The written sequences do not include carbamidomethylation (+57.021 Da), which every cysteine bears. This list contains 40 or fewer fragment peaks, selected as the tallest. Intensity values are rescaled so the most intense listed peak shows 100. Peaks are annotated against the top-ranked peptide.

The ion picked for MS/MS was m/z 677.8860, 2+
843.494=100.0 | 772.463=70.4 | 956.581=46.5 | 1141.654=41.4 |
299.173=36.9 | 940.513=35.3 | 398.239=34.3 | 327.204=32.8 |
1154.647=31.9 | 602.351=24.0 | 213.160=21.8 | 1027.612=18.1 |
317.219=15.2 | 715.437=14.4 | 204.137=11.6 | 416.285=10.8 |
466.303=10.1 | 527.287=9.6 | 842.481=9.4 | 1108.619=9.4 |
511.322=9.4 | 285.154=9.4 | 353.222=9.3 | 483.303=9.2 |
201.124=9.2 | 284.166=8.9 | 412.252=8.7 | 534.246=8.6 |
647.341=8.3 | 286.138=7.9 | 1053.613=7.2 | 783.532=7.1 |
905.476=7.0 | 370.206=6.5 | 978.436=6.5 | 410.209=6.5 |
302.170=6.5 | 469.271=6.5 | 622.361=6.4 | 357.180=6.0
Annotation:
- 940.513: y8
- 1053.613: y9
- 1154.647: y10
- 201.124: b2
- 302.170: b3
Proposed sequence: TVTIGEYALIFK
Confidence: 0.90
Calculated monoisotopic mass: 1353.7544 Da
Matched intensity: 12%
Cleavages seen: 3 of 11
From protein: Amine oxidase (GSONMT00014863001, A0A060XYR3)
Protein's organism: Oncorhynchus mykiss
Observed mass: 1353.757 Da

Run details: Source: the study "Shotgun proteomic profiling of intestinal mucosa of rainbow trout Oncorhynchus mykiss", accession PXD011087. Species of origin: Oncorhynchus mykiss. Posterior intestinal mucosa scraped, pooled from 3 fish, lysed in urea/thiourea/CHAPS buffer, FASP digestion with trypsin/Lys-C, iRT peptides spiked; microflow C18 LC on TripleTOF 5600+, information-dependent acquisition (Top-40) for library, SWATH for quantification. Sample conditions: material: posterior intestinal mucosa; treatment: mock exposure (sterile tryptic soya broth); time: 3 days post exposure; extract: FASP tryptic digest. Proteins were digested with trypsin. Instrument = TripleTOF 5600.